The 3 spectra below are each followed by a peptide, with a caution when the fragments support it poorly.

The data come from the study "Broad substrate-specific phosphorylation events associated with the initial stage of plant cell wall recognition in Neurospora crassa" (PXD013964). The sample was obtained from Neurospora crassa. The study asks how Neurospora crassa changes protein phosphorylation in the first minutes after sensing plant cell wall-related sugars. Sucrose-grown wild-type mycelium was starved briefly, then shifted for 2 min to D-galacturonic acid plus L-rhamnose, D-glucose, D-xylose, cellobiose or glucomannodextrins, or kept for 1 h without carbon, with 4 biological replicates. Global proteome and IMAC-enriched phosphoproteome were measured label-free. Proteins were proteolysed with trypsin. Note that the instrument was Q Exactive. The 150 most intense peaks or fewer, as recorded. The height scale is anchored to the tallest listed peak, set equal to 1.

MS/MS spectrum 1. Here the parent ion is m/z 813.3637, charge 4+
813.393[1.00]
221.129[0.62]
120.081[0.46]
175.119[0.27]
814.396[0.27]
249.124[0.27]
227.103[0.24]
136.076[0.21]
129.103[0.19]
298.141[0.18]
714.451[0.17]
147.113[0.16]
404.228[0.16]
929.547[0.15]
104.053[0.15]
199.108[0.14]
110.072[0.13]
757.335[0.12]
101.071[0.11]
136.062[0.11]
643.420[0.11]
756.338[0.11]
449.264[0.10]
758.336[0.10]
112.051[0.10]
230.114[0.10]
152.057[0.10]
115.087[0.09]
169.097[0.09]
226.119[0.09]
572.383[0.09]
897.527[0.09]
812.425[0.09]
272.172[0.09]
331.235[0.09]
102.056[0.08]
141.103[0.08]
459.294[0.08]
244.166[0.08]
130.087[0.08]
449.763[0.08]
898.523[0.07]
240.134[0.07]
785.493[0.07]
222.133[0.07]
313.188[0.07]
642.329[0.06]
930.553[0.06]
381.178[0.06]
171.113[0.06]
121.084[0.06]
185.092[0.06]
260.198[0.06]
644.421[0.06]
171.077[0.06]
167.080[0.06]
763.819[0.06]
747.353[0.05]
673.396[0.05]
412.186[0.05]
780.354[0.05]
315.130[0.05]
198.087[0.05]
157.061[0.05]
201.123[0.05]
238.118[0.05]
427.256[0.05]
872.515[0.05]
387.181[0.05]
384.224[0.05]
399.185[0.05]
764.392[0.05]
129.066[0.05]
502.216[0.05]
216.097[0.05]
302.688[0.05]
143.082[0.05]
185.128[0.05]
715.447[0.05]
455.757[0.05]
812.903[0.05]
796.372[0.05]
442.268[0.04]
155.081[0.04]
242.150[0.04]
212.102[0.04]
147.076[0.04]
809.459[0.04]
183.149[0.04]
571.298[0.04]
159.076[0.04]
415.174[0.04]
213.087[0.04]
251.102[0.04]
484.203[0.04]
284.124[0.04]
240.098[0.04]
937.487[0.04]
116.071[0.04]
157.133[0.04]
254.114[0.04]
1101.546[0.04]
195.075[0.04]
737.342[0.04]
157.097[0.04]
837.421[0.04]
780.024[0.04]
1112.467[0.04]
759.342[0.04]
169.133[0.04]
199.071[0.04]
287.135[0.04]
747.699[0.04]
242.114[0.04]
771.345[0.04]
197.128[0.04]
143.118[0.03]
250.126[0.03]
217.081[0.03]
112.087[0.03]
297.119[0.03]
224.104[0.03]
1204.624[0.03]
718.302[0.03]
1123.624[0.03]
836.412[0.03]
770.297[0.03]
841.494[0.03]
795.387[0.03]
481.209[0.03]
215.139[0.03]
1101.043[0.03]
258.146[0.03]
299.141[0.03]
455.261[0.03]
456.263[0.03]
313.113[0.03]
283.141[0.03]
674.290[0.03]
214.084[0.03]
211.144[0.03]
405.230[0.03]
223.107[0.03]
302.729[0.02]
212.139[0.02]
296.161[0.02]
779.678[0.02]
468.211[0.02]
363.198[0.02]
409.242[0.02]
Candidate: TFYSSSAFS[Phospho]PSSETPEATSSGMGSAAALQALK picked at isotope +2
Posterior probability: 35%
Alternatives: TFYSS[Phospho]SAFSPSSETPEATSSGMGSAAALQALK picked at isotope +2 (15%); TFYSSS[Phospho]AFSPSSETPEATSSGMGSAAALQALK picked at isotope +2 (10%); TFYS[Phospho]SSAFSPSSETPEATSSGMGSAAALQALK picked at isotope +2 (10%)
Annotation (best match):
y1 +K 147.113
y2 +L 260.198
y3 +A 331.235
y4 +Q 459.294
y5 +L 572.383
y6 +A 643.420
y7 +A 714.451
y8 +A 785.493
y9 +S 872.515
y10 +G 929.547
y13 +SGM 1204.624
b2 +TF 249.124
b3 +Y 412.186
y1-18 129.103
y1-17 130.087
y4-17 442.268
y18-18^2 836.412
b4-18 481.209
a2 221.129
internal GSA-18 198.087
internal SAA-18 212.102
internal GSA 216.097
internal SAA 230.114
internal GSAA 287.135
internal PEA 298.141
internal ALQ 313.188
internal AALQ 384.224
internal PSSET 502.216
imm Q 101.071
imm E 102.056
imm M 104.053
imm F 120.081
imm Y 136.076
imm F 13C 121.084
a2 13C 222.133
b2 13C 250.126
internal PEA 13C 299.141
y6 13C 644.421
y10 13C 930.553

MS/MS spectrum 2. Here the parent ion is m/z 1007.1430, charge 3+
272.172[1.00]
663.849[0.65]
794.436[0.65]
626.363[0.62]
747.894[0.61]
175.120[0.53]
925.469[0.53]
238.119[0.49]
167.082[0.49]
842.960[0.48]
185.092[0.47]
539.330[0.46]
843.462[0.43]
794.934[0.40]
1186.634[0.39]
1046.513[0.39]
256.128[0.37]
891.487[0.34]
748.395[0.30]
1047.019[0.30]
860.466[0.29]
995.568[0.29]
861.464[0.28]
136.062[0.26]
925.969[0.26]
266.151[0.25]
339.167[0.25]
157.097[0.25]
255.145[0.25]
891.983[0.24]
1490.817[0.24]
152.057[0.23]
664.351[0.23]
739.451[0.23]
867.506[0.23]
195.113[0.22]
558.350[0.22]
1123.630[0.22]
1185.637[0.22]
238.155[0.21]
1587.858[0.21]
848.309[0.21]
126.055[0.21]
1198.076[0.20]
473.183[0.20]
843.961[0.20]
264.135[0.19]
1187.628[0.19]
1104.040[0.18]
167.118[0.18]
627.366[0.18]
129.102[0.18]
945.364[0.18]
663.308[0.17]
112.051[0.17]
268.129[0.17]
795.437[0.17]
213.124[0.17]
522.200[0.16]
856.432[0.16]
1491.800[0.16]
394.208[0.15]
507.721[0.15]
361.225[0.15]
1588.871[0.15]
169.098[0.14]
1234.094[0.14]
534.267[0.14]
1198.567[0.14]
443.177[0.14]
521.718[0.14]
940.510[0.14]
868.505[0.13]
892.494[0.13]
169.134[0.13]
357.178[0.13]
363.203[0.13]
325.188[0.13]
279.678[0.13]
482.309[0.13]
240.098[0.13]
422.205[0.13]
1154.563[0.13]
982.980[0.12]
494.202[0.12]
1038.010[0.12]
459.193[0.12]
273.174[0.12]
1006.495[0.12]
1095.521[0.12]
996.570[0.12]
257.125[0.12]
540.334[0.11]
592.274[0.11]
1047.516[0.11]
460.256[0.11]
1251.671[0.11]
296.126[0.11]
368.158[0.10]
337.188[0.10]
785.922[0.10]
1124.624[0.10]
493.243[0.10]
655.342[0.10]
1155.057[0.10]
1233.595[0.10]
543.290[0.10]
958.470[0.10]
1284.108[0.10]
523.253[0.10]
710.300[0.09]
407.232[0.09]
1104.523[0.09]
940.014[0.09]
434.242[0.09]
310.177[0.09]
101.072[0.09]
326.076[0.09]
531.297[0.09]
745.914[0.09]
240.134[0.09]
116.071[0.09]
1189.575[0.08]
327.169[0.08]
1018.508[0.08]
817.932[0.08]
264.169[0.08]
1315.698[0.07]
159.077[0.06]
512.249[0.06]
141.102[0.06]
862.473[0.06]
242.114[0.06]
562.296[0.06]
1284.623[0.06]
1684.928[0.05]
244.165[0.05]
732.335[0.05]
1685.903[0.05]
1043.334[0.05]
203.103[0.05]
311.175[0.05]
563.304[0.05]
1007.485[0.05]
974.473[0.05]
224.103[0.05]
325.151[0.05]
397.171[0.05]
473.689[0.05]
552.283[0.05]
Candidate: ASS[Phospho]PVQES[Phospho]PPPPPPPAAQQQQISGPIPR picked at isotope +1
Posterior probability: 80%
Alternatives: AS[Phospho]SPVQES[Phospho]PPPPPPPAAQQQQISGPIPR picked at isotope +1 (20%)
Annotation (best match):
y1 +R 175.120
y2 +P 272.172
y4 +PI 482.309
y5 +G 539.330
y6 +S 626.363
y7 +I 739.451
y8 +Q 867.506
y9 +Q 995.568
y10 +Q 1123.630
y11 +Q 1251.671
y14 +PAA 1490.817
y14^2 745.914
y15 +P 1587.858
y15^2 794.436
y16 +P 1684.928
y16^2 842.960
y17^2 +P 891.487
y18^2 +P 940.014
b2 +AS 159.077
b3 +S[Phospho] 326.076
b5 +PV 522.200
y2-17 255.145
y7-18^2 361.225
y15-17^2 785.922
b4-98 325.151
b6-98 552.283
b8-98 848.309
b9-98 945.364
a5 494.202
internal SGP-18 224.103
internal PAA 240.134
internal SGP 242.114
internal PPA 266.151
internal PVQ 325.188
internal PPAA 337.188
internal VQE-18 339.167
internal VQE 357.178
internal PPPA 363.203
internal PPPAA 434.242
internal PPPPA 460.256
internal PPPPAA 531.297
internal PPPAAQ 562.296
imm Q 101.072
y2 13C 273.174
y5 13C 540.334
internal PPPAAQ 13C 563.304
y6 13C 627.366
y15^2 13C 794.934
y15^2 13C2 795.437
y16^2 13C 843.462
y16^2 13C2 843.961
y8 13C 868.505
y17^2 13C 891.983
y18^2 13C 940.510
y9 13C 996.570
y10 13C 1124.624
y15 13C 1588.871

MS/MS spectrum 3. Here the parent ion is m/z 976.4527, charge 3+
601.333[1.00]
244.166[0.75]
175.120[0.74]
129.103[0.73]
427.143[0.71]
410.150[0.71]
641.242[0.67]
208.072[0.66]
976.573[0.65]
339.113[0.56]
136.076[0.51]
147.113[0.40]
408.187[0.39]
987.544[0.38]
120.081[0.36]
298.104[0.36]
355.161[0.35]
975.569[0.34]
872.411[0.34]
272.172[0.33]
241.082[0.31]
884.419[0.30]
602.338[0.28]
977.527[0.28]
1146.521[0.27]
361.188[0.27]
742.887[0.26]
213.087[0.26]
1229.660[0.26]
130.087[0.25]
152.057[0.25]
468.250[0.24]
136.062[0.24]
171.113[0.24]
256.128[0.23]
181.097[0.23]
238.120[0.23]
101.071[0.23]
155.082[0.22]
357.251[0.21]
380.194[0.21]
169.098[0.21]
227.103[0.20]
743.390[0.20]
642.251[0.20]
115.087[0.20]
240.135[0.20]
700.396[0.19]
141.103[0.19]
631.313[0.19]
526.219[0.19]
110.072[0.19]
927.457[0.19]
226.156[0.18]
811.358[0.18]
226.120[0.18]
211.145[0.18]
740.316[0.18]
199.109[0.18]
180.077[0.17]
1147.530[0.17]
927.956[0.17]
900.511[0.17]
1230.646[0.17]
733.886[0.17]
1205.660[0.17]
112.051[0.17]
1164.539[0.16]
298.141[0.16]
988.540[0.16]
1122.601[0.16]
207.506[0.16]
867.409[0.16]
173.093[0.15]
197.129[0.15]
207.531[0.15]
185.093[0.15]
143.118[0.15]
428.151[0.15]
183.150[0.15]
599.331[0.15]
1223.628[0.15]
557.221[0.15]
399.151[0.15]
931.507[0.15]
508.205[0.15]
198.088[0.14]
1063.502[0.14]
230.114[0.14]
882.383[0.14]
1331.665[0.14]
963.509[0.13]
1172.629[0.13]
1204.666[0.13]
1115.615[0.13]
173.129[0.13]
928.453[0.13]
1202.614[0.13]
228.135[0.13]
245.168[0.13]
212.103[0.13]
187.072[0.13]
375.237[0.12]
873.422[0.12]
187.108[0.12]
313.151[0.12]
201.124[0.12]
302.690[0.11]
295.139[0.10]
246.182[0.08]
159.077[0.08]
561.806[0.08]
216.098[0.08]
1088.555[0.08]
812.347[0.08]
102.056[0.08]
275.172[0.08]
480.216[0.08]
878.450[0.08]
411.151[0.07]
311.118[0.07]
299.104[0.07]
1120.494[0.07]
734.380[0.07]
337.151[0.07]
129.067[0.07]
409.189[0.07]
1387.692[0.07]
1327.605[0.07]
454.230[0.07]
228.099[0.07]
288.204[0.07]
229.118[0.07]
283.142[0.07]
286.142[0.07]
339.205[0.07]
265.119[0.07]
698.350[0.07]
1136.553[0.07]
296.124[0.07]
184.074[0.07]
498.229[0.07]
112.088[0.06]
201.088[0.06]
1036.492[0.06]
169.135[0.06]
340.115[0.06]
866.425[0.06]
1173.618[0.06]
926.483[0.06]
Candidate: GSGTQFDRDVTPT[Phospho]PGTGGGASSLVPESIR picked at isotope +1
Posterior probability: 55%
Alternatives: GSGTQFDRDVT[Phospho]PTPGTGGGASSLVPESIR picked at isotope +1 (20%); GSGT[Phospho]QFDRDVTPTPGTGGGASSLVPESIR picked at isotope +1 (5%)
Annotation (best match):
y1 +R 175.120
y2 +I 288.204
y3 +S 375.237
y5 +PE 601.333
y6 +V 700.396
y8 +SL 900.511
y9 +S 987.544
y11 +GA 1115.615
y12 +G 1172.629
y13 +G 1229.660
y16^2 +PGT 742.887
b10 1063.502
b11 +T 1164.539
y16-18^2 733.886
b3-18 184.074
b11-18 1146.521
imm Q 101.071
imm E 102.056
imm R-17 112.088
imm F 120.081
y5 13C 602.338
y16^2 13C 743.390
y9 13C 988.540
b11-18 13C 1147.530